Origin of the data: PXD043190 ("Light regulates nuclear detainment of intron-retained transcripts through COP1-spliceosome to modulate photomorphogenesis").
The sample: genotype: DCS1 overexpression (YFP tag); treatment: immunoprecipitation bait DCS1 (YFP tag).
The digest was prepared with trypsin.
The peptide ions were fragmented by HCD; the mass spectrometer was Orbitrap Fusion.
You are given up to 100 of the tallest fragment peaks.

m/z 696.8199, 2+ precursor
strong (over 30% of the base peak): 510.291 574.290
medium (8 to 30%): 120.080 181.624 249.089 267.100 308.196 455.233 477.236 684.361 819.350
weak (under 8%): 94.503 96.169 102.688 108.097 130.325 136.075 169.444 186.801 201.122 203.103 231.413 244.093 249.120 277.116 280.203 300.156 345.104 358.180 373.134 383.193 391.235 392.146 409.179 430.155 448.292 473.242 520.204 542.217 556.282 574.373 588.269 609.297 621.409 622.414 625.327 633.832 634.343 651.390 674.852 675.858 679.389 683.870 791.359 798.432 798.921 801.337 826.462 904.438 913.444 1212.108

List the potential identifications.
FEDQEGLPPIM[+15.9949]T (confident, 99%)

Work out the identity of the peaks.
267.10 y2
477.24 y4
574.29 y5
277.12 b2
392.15 b3
520.20 b4
819.35 b7
203.10 y2-64
249.09 y2-18
510.29 y5-64
556.28 y5-18
801.34 b7-18
249.12 a2
791.36 a7
244.09 int. DQ
300.16 int. EGL
308.20 int. LPP
358.18 int. PIM[+15.9949]
373.13 int. EDQ
430.16 int. DQEG
455.23 int. PPIM[+15.9949]
120.08 immonium F

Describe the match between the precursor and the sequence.
The expected m/z is 696.8212, making the error -1.9 ppm.

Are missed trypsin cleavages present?
Zero.